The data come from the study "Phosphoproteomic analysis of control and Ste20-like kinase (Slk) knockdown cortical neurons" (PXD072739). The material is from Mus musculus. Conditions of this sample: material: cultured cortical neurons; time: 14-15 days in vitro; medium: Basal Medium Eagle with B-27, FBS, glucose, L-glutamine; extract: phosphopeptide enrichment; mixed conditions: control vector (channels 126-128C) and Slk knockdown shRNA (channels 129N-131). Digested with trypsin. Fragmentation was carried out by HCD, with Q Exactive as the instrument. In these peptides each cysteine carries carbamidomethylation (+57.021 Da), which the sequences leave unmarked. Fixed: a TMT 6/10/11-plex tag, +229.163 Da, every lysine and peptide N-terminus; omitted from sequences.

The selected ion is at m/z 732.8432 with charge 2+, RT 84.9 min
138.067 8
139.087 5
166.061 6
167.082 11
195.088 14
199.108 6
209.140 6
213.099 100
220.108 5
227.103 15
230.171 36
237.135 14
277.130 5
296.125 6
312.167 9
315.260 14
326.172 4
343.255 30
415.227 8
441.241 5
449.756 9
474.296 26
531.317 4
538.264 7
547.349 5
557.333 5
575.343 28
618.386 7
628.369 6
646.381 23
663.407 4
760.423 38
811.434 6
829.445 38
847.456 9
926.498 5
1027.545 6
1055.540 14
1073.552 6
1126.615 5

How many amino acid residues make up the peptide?
The peptide has 11 residues.

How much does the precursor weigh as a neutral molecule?
1463.672 Da, i.e. (m/z − 1.00728) × 2.

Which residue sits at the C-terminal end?
Glycine, G.

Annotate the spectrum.
- 195.09: y2-H2O+
- 199.11: internal-PE-CO
- 209.14: internal-VH-CO
- 213.10: y2+
- 227.10: internal-PE
- 230.17: tag ion
- 237.14: internal-VH
- 312.17: y3+
- 315.26: a1+
- 326.17: internal-PEV
- 343.26: b1+
- 474.30: b2+
- 538.26: y5+
- 547.35: a3+
- 557.33: b3-H2O+
- 575.34: b3+
- 618.39: a4+
- 628.37: b4-H2O+
- 646.38: b4+
- 760.42: b5+
- 829.45: b6-H3PO4+
- 926.50: b7-H3PO4+
- 1055.54: b8-H3PO4+

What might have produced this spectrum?
LMTANS[+79.9663]PEVHG
Est. probability: 0.99

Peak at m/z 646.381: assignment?
Ion: b4+. m/z: 646.381. Corresponds to the first 4 residues (LMTA), charge 1+.